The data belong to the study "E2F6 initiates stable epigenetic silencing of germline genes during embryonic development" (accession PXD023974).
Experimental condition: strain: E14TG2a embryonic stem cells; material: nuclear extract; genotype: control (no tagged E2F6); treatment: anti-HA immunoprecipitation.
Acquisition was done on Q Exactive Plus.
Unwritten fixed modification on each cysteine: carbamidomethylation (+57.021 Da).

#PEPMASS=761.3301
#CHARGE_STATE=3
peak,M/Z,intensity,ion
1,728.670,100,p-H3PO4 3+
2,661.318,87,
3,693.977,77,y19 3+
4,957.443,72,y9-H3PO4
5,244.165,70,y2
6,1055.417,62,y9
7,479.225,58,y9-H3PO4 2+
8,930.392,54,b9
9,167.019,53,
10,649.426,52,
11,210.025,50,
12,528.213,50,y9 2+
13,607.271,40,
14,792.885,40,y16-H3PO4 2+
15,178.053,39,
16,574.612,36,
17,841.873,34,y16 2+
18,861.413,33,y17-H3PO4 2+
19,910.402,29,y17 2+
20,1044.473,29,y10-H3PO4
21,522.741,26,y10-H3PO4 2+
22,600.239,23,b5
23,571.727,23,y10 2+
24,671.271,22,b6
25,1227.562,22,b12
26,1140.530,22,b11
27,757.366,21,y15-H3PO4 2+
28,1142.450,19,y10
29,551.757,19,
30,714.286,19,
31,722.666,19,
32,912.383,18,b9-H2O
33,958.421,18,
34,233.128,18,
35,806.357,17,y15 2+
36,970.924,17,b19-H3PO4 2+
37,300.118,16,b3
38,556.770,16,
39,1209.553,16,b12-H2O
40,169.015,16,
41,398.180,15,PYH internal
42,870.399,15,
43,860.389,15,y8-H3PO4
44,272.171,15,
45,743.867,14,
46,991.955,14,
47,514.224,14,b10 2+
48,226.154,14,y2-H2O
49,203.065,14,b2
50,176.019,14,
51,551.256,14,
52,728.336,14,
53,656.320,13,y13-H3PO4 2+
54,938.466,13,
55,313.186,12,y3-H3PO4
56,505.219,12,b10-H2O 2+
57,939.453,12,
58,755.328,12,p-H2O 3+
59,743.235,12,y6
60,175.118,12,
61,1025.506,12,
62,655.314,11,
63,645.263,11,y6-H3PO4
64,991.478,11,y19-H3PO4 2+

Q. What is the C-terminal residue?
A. Lysine (K)

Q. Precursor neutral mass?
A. Using (m/z − 1.00728) × 3, the mass is 2280.968 Da.

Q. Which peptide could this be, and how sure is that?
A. SDPYHATTGPLSPSKDCGS[Phospho]PK
Assignment confidence: 0.99